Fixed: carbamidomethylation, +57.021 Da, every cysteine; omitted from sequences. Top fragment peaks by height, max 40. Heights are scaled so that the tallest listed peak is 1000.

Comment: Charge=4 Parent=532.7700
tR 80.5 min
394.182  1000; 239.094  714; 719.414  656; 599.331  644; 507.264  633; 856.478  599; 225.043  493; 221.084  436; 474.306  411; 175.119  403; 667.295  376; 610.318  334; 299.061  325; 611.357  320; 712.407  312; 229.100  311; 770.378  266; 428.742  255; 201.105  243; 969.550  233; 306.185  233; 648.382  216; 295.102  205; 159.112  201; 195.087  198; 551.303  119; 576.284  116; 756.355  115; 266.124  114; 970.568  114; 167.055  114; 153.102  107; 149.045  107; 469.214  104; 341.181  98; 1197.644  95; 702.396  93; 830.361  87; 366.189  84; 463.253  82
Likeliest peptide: HGAQLCYTPMLHAQVFVR
ID confidence: very high
Mods: only the fixed ones
Formula: C95H146N28O24S2
Calculated mass: 2127.0506 Da
Matched intensity: 54%
Bonds covered: 12 of 17
Species: Homo sapiens
Measured neutral mass: 2127.051 Da
Order taken from the database: H1-G2, P9-M10, Q14-V17
Explained peaks: 394.182: b4+, 719.414: y6+, 599.331: y10++, 507.264: b5+, 856.478: y7+, 175.119: y1+, 667.295: b6+, 229.100: internal PM, 428.742: y7++, 201.105: internal PM-CO, 969.550: y8+, 648.382: y5+, 195.087: b2+, 266.124: b3+, 1197.644: y10+, 702.396: y6-NH3+, 830.361: b7+, 366.189: a4+

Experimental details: Sample species: Homo sapiens. Recorded for this sample: material: cultured cells; fraction: HILIC fraction 11. Cleavage enzyme: trypsin. Fragment ions were generated by HCD.